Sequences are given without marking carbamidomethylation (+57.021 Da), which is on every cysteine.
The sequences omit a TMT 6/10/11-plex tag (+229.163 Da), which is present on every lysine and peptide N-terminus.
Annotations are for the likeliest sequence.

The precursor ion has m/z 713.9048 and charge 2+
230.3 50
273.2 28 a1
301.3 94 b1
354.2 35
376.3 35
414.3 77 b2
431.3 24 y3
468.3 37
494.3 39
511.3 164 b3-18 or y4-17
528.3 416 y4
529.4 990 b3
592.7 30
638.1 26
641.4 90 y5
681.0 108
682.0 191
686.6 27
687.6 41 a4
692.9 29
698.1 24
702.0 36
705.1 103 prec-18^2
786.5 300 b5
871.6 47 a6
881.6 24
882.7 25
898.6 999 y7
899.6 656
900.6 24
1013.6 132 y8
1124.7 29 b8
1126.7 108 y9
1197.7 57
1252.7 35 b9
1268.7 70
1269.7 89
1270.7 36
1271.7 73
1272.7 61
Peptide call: ALDWAIPQQR
Certainty: confident
Molecular formula: C62[13C]4H104N17[15N]O17
Error: +1.3 ppm
Share of listed intensity explained: 67%
Backbone bonds with an ion: 8 of 9
Protein: BCL-6 corepressor (BCOR, Q6W2J9)
Residues: 531-540
Residues the ladder does not order: W4-A5

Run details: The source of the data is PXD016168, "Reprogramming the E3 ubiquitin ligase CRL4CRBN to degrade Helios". Organism: Homo sapiens. The sample: run type: fraction series; strain: Jurkat; material: cells; health: T-cell acute lymphoblastic leukemia cell line; time: 4 hours; tmt channels: vehicle (DMSO) x3, ALV1 1 µM, ALV2 1 µM; fraction: 14. Protease used: trypsin. Data were collected with CID fragmentation on Orbitrap Fusion Lumos. Fragments were measured at unit resolution, so match them within 0.5 m/z.